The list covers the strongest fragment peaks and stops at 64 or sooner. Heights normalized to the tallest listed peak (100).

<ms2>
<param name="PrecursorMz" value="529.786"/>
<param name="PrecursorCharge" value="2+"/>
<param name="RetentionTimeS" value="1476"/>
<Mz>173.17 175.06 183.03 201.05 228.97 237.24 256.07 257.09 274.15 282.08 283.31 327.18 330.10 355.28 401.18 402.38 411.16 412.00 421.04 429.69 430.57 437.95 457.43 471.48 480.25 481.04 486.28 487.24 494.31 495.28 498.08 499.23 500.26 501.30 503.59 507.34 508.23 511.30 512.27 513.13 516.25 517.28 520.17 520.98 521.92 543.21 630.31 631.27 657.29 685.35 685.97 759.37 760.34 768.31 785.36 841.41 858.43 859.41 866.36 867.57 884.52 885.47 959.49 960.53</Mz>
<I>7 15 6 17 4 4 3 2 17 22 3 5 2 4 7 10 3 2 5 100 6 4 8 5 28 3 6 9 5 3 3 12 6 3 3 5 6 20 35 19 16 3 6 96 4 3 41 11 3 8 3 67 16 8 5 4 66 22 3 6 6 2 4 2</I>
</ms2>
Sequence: VTVENNQVR
Conf.: very high, 99%
Formula: C43H75N15O16; Theoretical neutral mass: 1057.5516 Da; Intensity explained: 75%; Precursor neutral mass: 1057.557 Da; Order taken from the database: none
Marked peaks: 175.06 -> y1, 274.15 -> y2, 402.38 -> y3, 516.25 -> y4, 630.31 -> y5, 759.37 -> y6, 858.43 -> y7, 429.69 -> y7^2+, 959.49 -> y8, 480.25 -> y8^2+, 201.05 -> b2, 543.21 -> b5, 657.29 -> b6, 785.36 -> b7, 884.52 -> b8, 499.23 -> y4-NH3, 841.41 -> y7-NH3, 183.03 -> b2-H2O, 282.08 -> b3-H2O, 411.16 -> b4-H2O, 768.31 -> b7-NH3, 866.36 -> b8-H2O, 173.17 -> a2, 401.18 -> a4, 520.98 -> precursor-H2O^2+, 517.28 -> y4 13C, 631.27 -> y5 13C, 760.34 -> y6 13C, 859.41 -> y7 13C, 885.47 -> b8 13C, 960.53 -> y8 13C

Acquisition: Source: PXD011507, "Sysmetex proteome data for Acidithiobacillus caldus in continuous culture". The analysed material came from Acidithiobacillus caldus. Reference proteome of the acidophilic sulfur-oxidising bacterium Acidithiobacillus caldus grown axenically in continuous culture, part of a biomining project studying planktonic and biofilm cells of single and mixed acidophile cultures on chalcopyrite. Sample details: strain: DSM 8584; genome: GCF_000175575.2; setting: axenic continuous culture, 38 °C; medium: Mackintosh basal salt medium with 5 mM potassium tetrathionate, pH 2.0. Proteins were cut into peptides with trypsin. Acquisition details: instrument LTQ Orbitrap Elite, fragmentation CID. Fragment m/z values are accurate only to about 0.5.